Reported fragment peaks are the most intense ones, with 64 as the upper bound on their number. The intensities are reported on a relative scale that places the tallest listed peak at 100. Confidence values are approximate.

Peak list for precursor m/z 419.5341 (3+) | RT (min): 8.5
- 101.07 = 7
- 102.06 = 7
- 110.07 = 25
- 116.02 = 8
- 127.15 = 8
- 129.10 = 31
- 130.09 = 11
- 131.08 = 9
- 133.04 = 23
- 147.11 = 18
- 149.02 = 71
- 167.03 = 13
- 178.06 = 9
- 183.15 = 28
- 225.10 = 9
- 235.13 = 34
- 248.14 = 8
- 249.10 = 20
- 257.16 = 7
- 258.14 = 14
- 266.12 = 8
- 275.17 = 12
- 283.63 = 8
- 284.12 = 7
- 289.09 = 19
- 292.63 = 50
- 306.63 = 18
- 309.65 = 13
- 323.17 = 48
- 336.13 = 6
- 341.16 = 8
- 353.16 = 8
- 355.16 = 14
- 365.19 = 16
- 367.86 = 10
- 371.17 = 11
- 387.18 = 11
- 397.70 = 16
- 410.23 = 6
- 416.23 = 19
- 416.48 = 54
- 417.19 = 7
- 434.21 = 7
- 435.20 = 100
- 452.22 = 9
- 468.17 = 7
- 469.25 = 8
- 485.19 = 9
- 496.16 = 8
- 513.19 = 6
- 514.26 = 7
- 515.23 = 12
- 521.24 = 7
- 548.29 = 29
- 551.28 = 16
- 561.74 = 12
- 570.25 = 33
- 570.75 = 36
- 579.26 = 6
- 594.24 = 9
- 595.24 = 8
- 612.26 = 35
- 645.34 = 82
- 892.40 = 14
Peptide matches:
- VQHSC[Carbamidomethyl]PIC[Carbamidomethyl]QK, 99%
Modifications: carbamidomethylation on C5 and carbamidomethylation on C8
Chemical formula: C51H85N17O16S2
Precursor error: +0.2 ppm
Share of listed intensity explained: 57%
Bond coverage: 9 of 9
Residues whose order the peaks leave open: none
Matched peaks:
- y1, 147.11
- y2, 275.17
- y3, 435.20
- y4, 548.29
- y5, 645.34
- y5 2+, 323.17
- y7, 892.40
- y8 2+, 515.23
- y9 2+, 579.26
- b3, 365.19
- b4, 452.22
- b5, 612.26
- b5 2+, 306.63
- b6 2+, 355.16
- y1-H2O, 129.10
- y1-NH3, 130.09
- y2-H2O, 257.16
- y2-NH3, 258.14
- y3-H2O, 417.19
- y9-H2O 2+, 570.25
- y9-NH3 2+, 570.75
- b4-H2O, 434.21
- b5-H2O, 594.24
- int HS, 225.10
- int QH, 266.12
- int C[Carbamidomethyl]Q, 289.09
- int QHS, 353.16
- int C[Carbamidomethyl]PI, 371.17
- int QHSC[Carbamidomethyl], 513.19
- imm. Q, 101.07
- imm. H, 110.07
- imm. C(cam), 133.04

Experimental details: The sample was sourced from Homo sapiens. Recorded for this sample: strain: U2OS; treatment: hydroxyurea; time: 2 h; extract: His10-SUMO-2 conjugate purification (denaturing). Protein cleavage by trypsin. These are HCD spectra.